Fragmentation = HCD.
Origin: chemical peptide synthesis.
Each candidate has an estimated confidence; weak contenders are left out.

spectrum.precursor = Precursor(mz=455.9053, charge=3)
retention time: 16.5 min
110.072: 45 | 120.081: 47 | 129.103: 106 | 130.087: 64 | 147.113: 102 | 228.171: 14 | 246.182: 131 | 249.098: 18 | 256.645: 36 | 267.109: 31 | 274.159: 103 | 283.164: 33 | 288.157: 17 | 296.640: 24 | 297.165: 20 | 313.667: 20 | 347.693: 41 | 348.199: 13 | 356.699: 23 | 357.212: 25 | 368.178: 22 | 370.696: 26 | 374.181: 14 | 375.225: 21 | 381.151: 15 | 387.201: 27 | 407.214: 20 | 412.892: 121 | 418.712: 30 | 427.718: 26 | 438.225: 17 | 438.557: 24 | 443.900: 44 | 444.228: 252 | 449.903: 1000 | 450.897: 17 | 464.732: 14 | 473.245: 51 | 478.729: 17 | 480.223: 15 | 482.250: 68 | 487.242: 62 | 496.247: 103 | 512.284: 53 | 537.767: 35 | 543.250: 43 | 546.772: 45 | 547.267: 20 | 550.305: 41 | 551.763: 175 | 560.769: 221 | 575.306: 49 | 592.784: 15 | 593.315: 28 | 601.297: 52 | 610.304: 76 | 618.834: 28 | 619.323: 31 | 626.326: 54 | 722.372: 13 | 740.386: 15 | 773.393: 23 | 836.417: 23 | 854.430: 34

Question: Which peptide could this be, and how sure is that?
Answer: EHRGLFNHEVK, 0.99

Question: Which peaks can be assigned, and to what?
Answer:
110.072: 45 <imm(H)> | 120.081: 47 <imm(F)> | 129.103: 106 <y1-H2O> | 130.087: 64 <y1-NH3> | 147.113: 102 <y1> | 228.171: 14 <y2-H2O> | 246.182: 131 <y2> | 249.098: 18 <b2-H2O> | 256.645: 36 <y4^2> | 267.109: 31 <b2> | 274.159: 103 <?> | 283.164: 33 <?> | 288.157: 17 <b5-H2O^2> | 296.640: 24 <?> | 297.165: 20 <b5^2> | 313.667: 20 <y5^2> | 347.693: 41 <?> | 348.199: 13 <?> | 356.699: 23 <?> | 357.212: 25 <y3-H2O> | 368.178: 22 <?> | 370.696: 26 <b6^2> | 374.181: 14 <?> | 375.225: 21 <y3> | 381.151: 15 <internal NHE> | 387.201: 27 <y6^2> | 407.214: 20 <?> | 412.892: 121 <y10^3> | 418.712: 30 <b7-H2O^2> | 427.718: 26 <b7^2> | 438.225: 17 <?> | 438.557: 24 <?> | 443.900: 44 <?> | 444.228: 252 <?> | 449.903: 1000 <prec-H2O^3> | 450.897: 17 <?> | 464.732: 14 <?> | 473.245: 51 <?> | 478.729: 17 <?> | 480.223: 15 <internal NHEV> | 482.250: 68 <?> | 487.242: 62 <b8-H2O^2> | 496.247: 103 <b8^2> | 512.284: 53 <y4> | 537.767: 35 <?> | 543.250: 43 <?> | 546.772: 45 <?> | 547.267: 20 <?> | 550.305: 41 <y9^2> | 551.763: 175 <b9-H2O^2> | 560.769: 221 <b9^2> | 575.306: 49 <b5-H2O> | 592.784: 15 <?> | 593.315: 28 <b5> | 601.297: 52 <b10-H2O^2> | 610.304: 76 <b10^2> | 618.834: 28 <y10^2> | 619.323: 31 <?> | 626.326: 54 <y5> | 722.372: 13 <b6-H2O> | 740.386: 15 <b6> | 773.393: 23 <y6> | 836.417: 23 <b7-H2O> | 854.430: 34 <b7>